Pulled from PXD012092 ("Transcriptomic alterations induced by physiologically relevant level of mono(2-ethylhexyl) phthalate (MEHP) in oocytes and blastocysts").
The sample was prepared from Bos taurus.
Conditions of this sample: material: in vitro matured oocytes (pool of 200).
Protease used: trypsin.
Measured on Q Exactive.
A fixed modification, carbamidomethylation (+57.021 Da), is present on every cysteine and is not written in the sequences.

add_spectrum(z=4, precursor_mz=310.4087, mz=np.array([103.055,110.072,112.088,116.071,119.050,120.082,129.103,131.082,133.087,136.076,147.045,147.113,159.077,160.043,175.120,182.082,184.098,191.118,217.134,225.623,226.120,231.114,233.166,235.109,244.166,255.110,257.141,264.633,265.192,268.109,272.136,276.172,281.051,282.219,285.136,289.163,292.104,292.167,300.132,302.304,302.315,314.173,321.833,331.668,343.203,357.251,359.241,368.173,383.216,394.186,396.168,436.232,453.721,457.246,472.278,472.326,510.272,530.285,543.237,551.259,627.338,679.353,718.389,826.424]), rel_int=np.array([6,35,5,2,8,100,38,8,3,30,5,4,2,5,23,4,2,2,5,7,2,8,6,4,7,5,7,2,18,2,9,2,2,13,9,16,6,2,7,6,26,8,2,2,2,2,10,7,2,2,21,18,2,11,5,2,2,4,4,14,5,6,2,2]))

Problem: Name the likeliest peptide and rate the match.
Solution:
  QFHFKDFNR, 99%

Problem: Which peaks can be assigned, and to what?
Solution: H immonium at 110.072, R-NH3 immonium at 112.088, F immonium at 120.082, y1 at 175.120, internal-FH-CO at 257.141, y2-NH3 at 272.136, internal-FK at 276.172, internal-FH at 285.136, y2 at 289.163, y7^3 at 321.833, y5-NH3^2 at 331.668, b3-NH3 at 396.168, y3 at 436.232, b4-NH3 at 543.237, y4 at 551.259, y5 at 679.353, y6 at 826.424

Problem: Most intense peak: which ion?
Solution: m/z 120.082 is F immonium: the immonium ion of phenylalanine.